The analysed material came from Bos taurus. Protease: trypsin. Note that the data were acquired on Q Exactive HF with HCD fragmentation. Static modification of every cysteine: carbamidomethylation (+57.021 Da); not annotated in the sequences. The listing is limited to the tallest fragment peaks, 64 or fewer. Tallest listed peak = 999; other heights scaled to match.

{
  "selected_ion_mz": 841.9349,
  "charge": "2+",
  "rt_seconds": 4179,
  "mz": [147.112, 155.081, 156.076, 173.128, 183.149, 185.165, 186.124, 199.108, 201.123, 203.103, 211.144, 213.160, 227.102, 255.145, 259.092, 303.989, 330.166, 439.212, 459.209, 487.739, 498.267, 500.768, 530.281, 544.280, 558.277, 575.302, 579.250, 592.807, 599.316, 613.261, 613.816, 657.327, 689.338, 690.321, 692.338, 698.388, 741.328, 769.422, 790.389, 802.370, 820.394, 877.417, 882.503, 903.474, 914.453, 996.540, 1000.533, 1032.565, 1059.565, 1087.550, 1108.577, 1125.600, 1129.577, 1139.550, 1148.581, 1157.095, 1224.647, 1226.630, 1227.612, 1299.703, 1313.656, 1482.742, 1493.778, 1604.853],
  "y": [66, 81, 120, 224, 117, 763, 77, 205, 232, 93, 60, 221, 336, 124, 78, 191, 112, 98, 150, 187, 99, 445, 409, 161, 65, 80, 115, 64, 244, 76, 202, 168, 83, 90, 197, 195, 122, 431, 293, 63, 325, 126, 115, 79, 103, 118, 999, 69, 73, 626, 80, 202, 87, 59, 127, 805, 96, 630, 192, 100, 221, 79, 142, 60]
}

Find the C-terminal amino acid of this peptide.
It is histidine (H).

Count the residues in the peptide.
Residue count: 16.

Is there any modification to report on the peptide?
None.

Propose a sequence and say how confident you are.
{"TVEEVENIAVTSGVVH": 0.99}

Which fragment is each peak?
y(1): 156.08
y(2): 255.15
y(5): 498.27
y(6): 599.32
y(7): 698.39
y(8): 769.42
y(9): 882.50
y(10): 996.54
y(11): 1125.60
y(12): 1224.65
y(14): 1482.74
b(2): 201.12
b(3): 330.17
b(4): 459.21
b(5): 558.28
b(8): 914.45
y(11)-NH3: 1108.58
a(2): 173.13
a(5): 530.28

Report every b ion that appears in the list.
b2, b3, b4, b5 and b8.

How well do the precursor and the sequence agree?
That is an error of +1.8 ppm, since the calculated m/z is 841.9334.

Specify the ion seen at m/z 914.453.
The annotation at m/z 914.453 is b(8), which stands for the first 8 residues (TVEEVENI), charge 1+.

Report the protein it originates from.
Gamma-synuclein (SNCG, Q9NZ50), residues 81 to 96.